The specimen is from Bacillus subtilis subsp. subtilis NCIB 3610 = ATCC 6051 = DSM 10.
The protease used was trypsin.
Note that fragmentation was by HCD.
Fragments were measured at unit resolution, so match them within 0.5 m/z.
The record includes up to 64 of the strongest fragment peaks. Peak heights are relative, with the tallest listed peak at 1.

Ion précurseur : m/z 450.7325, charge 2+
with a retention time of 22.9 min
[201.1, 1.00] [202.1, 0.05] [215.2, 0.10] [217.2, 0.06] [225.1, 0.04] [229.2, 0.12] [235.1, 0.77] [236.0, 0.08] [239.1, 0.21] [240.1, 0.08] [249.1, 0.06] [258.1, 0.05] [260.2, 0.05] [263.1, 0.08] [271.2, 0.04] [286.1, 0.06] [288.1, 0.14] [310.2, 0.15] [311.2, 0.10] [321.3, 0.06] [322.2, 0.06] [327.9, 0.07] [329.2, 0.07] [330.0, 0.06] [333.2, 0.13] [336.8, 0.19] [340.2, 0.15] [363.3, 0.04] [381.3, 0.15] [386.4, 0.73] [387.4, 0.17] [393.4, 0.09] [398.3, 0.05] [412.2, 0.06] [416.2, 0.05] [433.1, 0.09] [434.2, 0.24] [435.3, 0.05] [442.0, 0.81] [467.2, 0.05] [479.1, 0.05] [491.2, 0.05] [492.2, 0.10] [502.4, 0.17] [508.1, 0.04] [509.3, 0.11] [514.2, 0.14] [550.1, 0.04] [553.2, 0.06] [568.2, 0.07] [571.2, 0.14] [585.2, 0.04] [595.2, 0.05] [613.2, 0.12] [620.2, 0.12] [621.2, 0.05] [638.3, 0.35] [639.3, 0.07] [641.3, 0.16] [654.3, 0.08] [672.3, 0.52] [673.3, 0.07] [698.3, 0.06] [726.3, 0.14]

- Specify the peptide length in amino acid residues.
  The peptide has 7 residues.

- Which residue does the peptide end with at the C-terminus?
  K, that is, lysine.

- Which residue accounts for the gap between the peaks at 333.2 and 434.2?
  It works out to 101.0, which fits threonine (T) (residue mass 101.0).

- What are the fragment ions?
  y2 +WK 333.2, y3 +T 434.2, y4 +H 571.2, y4^2+ 286.1, y5 +T 672.3, y5^2+ 336.8, y6^2+ +I 393.4, b2 +DI 229.2, b4 +TH 467.2, b5 +T 568.2, y3-H2O 416.2, y4-H2O 553.2, y5-H2O 654.3, a2 201.1, a6 726.3, precursor-H2O^2+ 442.0, y3 isotope 435.3, y5 isotope 673.3

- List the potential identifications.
  DITHTWK
Posterior probability: 98%

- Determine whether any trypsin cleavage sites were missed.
  No missed sites.

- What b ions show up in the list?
  b2, b4 and b5.

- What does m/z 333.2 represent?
  m/z 333.2 = y2; the last 2 residues (WK), charge 1+.

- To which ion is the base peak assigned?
  Identity of m/z 201.1: a2 - the first 2 residues (DI), charge 1+, minus CO.